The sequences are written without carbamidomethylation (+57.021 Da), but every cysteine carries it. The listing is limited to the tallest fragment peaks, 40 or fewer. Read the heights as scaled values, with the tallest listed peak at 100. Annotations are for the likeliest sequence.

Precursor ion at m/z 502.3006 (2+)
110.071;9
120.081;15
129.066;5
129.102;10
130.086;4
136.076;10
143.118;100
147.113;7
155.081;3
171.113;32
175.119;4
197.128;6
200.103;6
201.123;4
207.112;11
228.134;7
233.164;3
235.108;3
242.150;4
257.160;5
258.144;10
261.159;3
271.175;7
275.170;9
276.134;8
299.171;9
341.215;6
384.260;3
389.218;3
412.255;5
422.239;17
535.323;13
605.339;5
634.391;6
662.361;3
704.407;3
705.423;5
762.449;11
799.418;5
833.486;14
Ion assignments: y1 +K (147.113), y2 +Q (275.170), y3 +F (422.239), y4 +L (535.323), y5 +V (634.391), y6 +A (705.423), y7 +G (762.449), y8 +A (833.486), b2 +GI (171.113), b3 +A (242.150), b4 +G (299.171), y1-H2O (129.102), y1-NH3 (130.086), y2-H2O (257.160), y2-NH3 (258.144), a2 (143.118), a4 (271.175), int. AG (129.066), int. AGA (200.103), int. GAV (228.134), int. LF-CO (233.164), int. LF (261.159), int. FQ (276.134), int. GAVL (341.215), int. LFQ (389.218), immonium F (120.081)
Putative peptide: GIAGAVLFQK
Conf.: very high
PTMs: none
Elemental formula: C47H78N12O12
Monoisotopic mass: 1002.5862 Da
Mass error: +0.4 ppm
Cleavages seen: 8 of 9
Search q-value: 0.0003
Taxon: Spodoptera frugiperda
Neutral mass: 1002.587 Da
Order not shown by the fragments: G1-I2

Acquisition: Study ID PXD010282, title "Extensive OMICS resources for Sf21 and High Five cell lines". The study's record names Spodoptera frugiperda and Trichoplusia ni. Experimental condition: strain: Sf21; material: cells; extract: tryptic peptides, high pH reversed-phase prefractionated; method: MaxQuant Andromeda peak list, HCD FTMS. Cleaved with trypsin. Note that fragments of known charge are reported as if singly charged.